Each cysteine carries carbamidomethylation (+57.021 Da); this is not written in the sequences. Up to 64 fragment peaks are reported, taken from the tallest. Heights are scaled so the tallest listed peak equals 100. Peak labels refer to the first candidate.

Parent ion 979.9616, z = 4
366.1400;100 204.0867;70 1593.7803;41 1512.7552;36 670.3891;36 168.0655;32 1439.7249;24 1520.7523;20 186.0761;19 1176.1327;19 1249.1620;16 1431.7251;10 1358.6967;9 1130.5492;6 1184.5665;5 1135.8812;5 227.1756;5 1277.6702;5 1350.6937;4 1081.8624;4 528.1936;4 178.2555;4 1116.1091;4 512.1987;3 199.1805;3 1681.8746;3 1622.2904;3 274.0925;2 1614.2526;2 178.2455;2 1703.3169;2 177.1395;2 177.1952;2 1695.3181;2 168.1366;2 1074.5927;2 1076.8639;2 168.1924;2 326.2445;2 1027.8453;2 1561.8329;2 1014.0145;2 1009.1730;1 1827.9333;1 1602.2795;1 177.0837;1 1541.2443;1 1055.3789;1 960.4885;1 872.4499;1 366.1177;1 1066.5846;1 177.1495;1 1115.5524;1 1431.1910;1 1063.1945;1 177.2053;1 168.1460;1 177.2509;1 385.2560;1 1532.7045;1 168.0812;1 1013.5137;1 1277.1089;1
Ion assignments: 385.26 -> y3 +PLR | 670.39 -> y6 +PTS | 872.45 -> y8 +SD | 227.18 -> b2 +II | 326.24 -> b3 +V | 199.18 -> a2 | 168.07 -> HexNAc-2H2O | 186.08 -> HexNAc-H2O | 204.09 -> HexNAc | 366.14 -> HexHexNAc | 512.20 -> HexHexNAcFuc | 528.19 -> Hex2HexNAc | 1074.59 -> Y0(2+) | 1176.13 -> Y1(2+) | 1249.16 -> Y1+Fuc(2+) | 1277.67 -> Y2(2+) | 1350.69 -> Y2+Fuc(2+) | 1358.70 -> Y3(2+) | 1439.72 -> Y4(2+) | 1520.75 -> Y5(2+)
First choice: IIVPLNNREN[Glycan:HexNAc4Hex5Fuc1]ISDPTSPLR
Estimated confidence: 90%
Calculated mass: 3915.8094 Da; Error: +2.0 ppm; Bond coverage: 5 of 18; Protein: Immunoglobulin J chain (JCHAIN, P01591); Residues whose order the peaks leave open: P4-I11, S12-D13, P14-S16, P17-R19

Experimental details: Species: Homo sapiens. Sample conditions: material: blood plasma IgG; clinical group: healthy control. The protease used was trypsin. Precursors were fragmented using HCD; instrument: Orbitrap Fusion Lumos.